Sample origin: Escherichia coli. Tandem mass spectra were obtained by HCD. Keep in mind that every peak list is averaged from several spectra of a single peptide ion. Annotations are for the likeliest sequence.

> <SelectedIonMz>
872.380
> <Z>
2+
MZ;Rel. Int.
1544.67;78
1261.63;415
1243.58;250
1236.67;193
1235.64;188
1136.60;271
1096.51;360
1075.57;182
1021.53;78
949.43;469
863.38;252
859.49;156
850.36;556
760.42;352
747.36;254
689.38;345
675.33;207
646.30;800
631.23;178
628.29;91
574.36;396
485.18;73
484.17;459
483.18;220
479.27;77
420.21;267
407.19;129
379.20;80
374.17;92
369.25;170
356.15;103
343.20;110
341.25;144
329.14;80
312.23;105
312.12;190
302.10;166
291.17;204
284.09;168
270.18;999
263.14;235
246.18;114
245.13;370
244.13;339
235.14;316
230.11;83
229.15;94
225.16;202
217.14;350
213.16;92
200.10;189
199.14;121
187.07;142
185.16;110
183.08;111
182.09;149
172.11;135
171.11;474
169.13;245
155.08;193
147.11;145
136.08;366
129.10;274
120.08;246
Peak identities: 147.11 [y1], 291.17 [y3], 420.21 [y4], 646.30 [y6], 747.36 [y7], 850.36 [y8], 949.43 [y9], 1096.51 [y10], 1243.58 [y11], 1544.67 [y14], 200.10 [b2], 329.14 [b3], 129.10 [y1-H2O], 628.29 [y6-H2O], 182.09 [b2-H2O], 183.08 [b2-NH3], 312.12 [b3-NH3], 483.18 [b5-H2O], 484.17 [b5-NH3], 631.23 [b6-NH3], 172.11 [a2], 863.38 [precursor-H2O++], 284.09 [internal EGD-H2O], 302.10 [internal EGD], 356.15 [internal PEE], 120.08 [imm. F], 485.18 [b5-NH3 isotope]
Rank 1: QAEGDFFVCTPEEGSK [0.99]
Elemental formula: C75H110N18O28S; Calculated mass: 1742.7458 Da; Taxon: Escherichia coli; Order taken from the database: Q1-A2, G4-D5, P11-E12, G14-S15